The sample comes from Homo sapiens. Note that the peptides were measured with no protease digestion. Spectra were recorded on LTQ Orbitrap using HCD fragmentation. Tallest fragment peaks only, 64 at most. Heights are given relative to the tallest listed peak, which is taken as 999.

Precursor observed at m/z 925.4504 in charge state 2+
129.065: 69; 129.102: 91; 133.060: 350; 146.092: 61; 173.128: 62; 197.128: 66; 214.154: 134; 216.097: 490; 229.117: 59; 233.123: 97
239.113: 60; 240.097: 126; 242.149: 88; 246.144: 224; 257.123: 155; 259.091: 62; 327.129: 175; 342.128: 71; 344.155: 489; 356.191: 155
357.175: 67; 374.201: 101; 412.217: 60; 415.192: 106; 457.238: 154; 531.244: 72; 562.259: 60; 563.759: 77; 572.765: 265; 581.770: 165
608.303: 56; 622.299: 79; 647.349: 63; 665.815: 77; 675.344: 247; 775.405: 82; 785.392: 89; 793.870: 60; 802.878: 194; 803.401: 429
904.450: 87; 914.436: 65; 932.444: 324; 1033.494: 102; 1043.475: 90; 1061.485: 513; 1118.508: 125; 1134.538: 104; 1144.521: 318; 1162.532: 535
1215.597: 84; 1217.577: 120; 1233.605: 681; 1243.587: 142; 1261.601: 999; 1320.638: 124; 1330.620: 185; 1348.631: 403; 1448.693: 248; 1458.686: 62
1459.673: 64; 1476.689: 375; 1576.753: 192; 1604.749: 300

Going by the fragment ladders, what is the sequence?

Precursor record: m/z 925.4504 | charge 2+ | neutral mass 1848.886 Da.

y ladder as read from the C-terminus, with water plus a proton (19.018) as the base:
y1 133.060: +114.042 = N
y2 246.144: +113.084 = L/I
y3 374.201: +128.057 = Q
Final y -> MH+: 1475.69 = a gap, left open

b series read N-terminus first; origin at a proton (1.007):
b2 259.091: +258.084 = possibly E + E
b3 415.192: +156.101 = R
b4 562.259: +147.067 = F
b5 675.344: +113.085 = L/I
b6 803.401: +128.057 = Q
b7 932.444: +129.043 = E
b8 1061.485: +129.041 = E
b9 1162.532: +101.047 = T
b10 1261.601: +99.069 = V
b11 1348.631: +87.030 = S
b12 1476.689: +128.058 = Q
b13 1604.749: +128.060 = Q
The last b ion falls 227.13 short of MH+ minus water, which corresponds to maybe A + R, or L/I + N, or Q + V; order not shown

Result: <258.084>RFLQEETVSQQLN, incomplete where a mass is shown. I and L are not distinguished.

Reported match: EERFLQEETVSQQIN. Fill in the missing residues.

The gap of 258.084 is EE, calculated 258.085.
Whole peptide: calculated 1848.885 Da, measured 1848.886.

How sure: 99%
Assignments:
ion	m/z
y1	133.060
internal LQ-CO	214.154
internal SQ	216.097
y2-NH3	229.117
internal LQ	242.149
y2	246.144
internal QQ	257.123
b2	259.091
internal SQQ	344.155
y3-H2O	356.191
y3-NH3	357.175
y3	374.201
b3	415.192
internal SQQI	457.238
b8++	531.244
b4	562.259
b9-H2O++	572.765
b9++	581.770
b10-H2O++	622.299
a5	647.349
b11-H2O++	665.815
b5	675.344
a6	775.405
b6-H2O	785.392
b13-H2O++	793.870
b13++	802.878
b6	803.401
a7	904.450
b7-H2O	914.436
b7	932.444
a8	1033.494
b8-H2O	1043.475
b8	1061.485
a9	1134.538
b9-H2O	1144.521
b9	1162.532
a10	1233.605
b10-H2O	1243.587
b10	1261.601
a11	1320.638
b11-H2O	1330.620
b11	1348.631
a12	1448.693
b12-H2O	1458.686
b12-NH3	1459.673
b12	1476.689
a13	1576.753
b13	1604.749